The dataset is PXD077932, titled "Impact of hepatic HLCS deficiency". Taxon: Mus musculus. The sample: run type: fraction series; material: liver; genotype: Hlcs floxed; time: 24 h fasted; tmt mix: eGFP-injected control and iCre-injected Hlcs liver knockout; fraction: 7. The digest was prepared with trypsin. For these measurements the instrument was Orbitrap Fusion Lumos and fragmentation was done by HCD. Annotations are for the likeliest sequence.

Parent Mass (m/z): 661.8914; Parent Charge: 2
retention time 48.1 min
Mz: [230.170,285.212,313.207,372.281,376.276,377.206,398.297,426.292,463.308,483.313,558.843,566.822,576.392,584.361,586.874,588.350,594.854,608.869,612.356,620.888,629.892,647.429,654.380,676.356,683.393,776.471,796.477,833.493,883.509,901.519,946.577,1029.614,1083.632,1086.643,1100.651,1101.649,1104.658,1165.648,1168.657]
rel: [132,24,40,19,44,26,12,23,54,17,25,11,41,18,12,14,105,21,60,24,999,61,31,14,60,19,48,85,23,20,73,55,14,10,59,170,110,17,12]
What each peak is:
  376.276 y1
  463.308 y2
  576.392 y3
  647.429 y4
  776.471 y5
  833.493 y6
  946.577 y7
  377.206 b1
  676.356 b4
  426.292 b2-64
  483.313 b3-64
  612.356 b4-64
  683.393 b5-64
  796.477 b6-64
  883.509 b7-64
  629.892 precursor-64^2+
  230.170 cleaved tag
Assignment: [+229.1629]-M[+15.9949]LGEALSK[+229.1629] (secure)
Molecular formula: C52[13C]8H105N11[15N]2O17S | Monoisotopic mass: 1321.7681 Da | Intensity explained: 68% | Bond coverage: 7 of 7 | Protein's organism: Mus musculus | Neutral mass: 1321.768 Da | Stretches of unproven order: none